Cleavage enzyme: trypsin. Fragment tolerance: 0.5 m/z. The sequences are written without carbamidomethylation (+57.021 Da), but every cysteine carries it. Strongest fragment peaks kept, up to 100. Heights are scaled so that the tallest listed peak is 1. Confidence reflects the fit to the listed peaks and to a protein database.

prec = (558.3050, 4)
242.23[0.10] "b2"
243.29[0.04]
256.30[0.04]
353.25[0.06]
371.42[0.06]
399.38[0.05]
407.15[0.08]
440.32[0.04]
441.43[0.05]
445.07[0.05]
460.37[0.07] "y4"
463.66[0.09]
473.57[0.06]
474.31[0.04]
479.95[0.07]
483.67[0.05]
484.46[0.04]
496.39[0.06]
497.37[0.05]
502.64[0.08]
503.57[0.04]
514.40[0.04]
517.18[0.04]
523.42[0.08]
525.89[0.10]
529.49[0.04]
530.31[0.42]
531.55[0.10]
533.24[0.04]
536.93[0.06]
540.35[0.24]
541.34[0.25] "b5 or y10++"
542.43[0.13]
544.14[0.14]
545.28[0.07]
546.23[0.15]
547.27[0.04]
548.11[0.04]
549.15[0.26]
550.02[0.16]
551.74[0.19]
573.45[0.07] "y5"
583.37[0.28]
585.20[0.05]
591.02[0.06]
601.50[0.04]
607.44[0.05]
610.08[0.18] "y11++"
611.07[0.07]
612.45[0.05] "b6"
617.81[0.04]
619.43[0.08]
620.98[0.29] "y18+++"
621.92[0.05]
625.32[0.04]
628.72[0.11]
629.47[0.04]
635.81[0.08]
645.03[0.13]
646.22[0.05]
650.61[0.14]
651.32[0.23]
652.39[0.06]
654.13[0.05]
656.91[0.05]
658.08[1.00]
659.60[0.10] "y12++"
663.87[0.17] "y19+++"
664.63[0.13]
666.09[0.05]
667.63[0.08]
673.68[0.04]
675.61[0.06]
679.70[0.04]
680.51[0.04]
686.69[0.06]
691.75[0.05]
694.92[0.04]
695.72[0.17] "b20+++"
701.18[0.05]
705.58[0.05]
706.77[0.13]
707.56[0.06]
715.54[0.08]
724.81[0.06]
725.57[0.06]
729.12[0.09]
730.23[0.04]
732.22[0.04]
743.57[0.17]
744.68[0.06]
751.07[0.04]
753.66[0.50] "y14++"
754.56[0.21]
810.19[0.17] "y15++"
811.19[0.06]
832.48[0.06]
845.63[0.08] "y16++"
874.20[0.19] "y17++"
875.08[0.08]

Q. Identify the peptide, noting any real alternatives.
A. IKELGALGMVHAENGHLIAEK - confident

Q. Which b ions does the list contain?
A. b2, b6 and b20.